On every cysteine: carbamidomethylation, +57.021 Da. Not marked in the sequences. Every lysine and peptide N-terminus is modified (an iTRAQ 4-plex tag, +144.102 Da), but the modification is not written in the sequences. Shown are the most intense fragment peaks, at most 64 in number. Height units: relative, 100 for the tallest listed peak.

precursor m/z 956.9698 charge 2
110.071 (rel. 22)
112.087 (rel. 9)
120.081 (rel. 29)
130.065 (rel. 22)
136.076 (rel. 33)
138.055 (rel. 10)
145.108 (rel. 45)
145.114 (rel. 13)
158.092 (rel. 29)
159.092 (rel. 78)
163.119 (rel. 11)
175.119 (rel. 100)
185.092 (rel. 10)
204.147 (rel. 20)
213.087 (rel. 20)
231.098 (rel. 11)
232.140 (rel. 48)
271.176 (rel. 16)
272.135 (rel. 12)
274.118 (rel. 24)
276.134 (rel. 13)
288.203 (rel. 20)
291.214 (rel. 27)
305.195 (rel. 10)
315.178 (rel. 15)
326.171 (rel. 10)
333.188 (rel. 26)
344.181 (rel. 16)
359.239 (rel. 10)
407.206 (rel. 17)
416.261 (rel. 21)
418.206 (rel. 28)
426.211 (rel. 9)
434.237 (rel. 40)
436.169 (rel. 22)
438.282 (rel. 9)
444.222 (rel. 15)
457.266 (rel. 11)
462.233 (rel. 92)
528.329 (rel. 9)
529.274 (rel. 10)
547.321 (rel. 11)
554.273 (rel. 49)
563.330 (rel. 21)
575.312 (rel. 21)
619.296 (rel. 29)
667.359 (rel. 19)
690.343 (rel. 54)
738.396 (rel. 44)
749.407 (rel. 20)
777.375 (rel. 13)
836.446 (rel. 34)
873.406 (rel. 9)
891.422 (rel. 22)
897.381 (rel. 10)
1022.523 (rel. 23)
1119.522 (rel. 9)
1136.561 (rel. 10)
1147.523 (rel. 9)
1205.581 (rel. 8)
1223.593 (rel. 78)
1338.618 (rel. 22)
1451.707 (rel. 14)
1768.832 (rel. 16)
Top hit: STELDSNWSWFQLR (near certain, 99%)
PTMs: only the fixed ones
Intensity explained: 70%
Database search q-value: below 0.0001
Protein: ADP-ribosylation factor GTPase-activating protein 3 (Arfgap3, Q9D8S3)
Taxon: Mus musculus
Neutral mass: 1911.925 Da
Assignments: 112.087 is imm. R-NH3, 120.081 is imm. F, 145.108 is intact tag, 158.092 is y1-NH3, 159.092 is imm. W, 175.119 is y1, 204.147 is a1, 213.087 is TE-H2O internal, 231.098 is TE internal, 232.140 is b1, 271.176 is y2-NH3, 274.118 is WS internal, 276.134 is FQ internal, 288.203 is y2, 305.195 is a2, 315.178 is b2-H2O, 326.171 is TEL-H2O internal, 333.188 is b2, 344.181 is TEL internal, 416.261 is y3, 434.237 is a3, 444.222 is b3-H2O, 462.233 is b3, 547.321 is a4, 563.330 is y4, 575.312 is b4, 690.343 is b5, 749.407 is y5, 777.375 is b6, 836.446 is y6, 873.406 is b7-H2O, 891.422 is b7, 1022.523 is y7, 1119.522 is y8-NH3, 1136.561 is y8, 1205.581 is y9-H2O, 1223.593 is y9, 1338.618 is y10, 1451.707 is y11

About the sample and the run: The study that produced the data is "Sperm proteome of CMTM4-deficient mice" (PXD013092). The biological source of the sample is Mus musculus. The peptides result from digestion with trypsin. Instrument used: Q Exactive.